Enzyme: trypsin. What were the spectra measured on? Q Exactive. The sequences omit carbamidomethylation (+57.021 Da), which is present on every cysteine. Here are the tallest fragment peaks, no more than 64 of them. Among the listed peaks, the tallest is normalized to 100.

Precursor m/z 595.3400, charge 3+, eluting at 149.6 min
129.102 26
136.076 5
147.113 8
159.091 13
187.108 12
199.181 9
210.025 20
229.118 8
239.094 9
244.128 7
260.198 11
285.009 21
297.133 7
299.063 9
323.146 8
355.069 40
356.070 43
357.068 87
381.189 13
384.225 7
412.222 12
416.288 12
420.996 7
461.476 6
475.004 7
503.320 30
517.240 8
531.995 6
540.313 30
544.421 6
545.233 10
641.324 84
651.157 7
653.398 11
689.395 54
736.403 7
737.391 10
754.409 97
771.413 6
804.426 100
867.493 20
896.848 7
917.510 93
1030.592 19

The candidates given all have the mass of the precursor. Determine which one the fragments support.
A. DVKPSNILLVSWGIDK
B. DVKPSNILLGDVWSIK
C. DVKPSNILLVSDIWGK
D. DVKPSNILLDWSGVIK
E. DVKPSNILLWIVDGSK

Final answer: D, DVKPSNILLDWSGVIK. Matches (b and y ions) = 7 for A, 8 for B, 7 for C, 11 for D and 7 for E.

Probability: 99%
Fragment assignments: {"y1-H2O": 129.102, "y1": 147.113, "immonium W": 159.091, "a2": 187.108, "internal LD": 229.118, "internal SGV": 244.128, "y2": 260.198, "internal PSNI": 412.222, "y4": 416.288, "y5": 503.320, "b6": 641.324, "y6": 689.395, "b7-H2O": 736.403, "b7-NH3": 737.391, "b7": 754.409, "y7": 804.426, "b8": 867.493, "y8": 917.510, "y9": 1030.592}